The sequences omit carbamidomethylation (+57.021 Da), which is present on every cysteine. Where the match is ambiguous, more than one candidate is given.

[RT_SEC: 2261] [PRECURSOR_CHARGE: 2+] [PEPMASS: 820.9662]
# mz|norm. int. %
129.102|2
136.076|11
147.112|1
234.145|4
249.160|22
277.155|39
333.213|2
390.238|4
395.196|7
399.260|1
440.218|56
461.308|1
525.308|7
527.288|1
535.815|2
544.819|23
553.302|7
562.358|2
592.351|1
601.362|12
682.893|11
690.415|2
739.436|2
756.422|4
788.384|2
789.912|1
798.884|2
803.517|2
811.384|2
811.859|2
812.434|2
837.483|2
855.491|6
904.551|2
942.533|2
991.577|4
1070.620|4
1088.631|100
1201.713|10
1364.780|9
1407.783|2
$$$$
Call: YLYLPSTLQTKVSK (confidence 0.99)
Elemental formula: C77H125N17O22
Cleavages seen: 12 of 13
Order taken from the database: T7-L8
Identified fragments: 129.102 [y1-H2O], 136.076 [imm. Y], 147.112 [y1], 234.145 [y2], 249.160 [a2], 277.155 [b2], 333.213 [y3], 390.238 [int(LYL)], 440.218 [b3], 461.308 [y4], 525.308 [a4], 535.815 [y10-H2O++], 544.819 [y10++], 553.302 [b4], 562.358 [y5], 592.351 [y11-H2O++], 601.362 [y11++], 682.893 [y12++], 690.415 [y6], 739.436 [y13++], 904.551 [y8], 991.577 [y9], 1070.620 [y10-H2O], 1088.631 [y10], 1201.713 [y11], 1364.780 [y12], 1407.783 [b12]

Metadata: Sample details: run type: standard. These are HCD spectra. These are synthetic peptides, not a digest.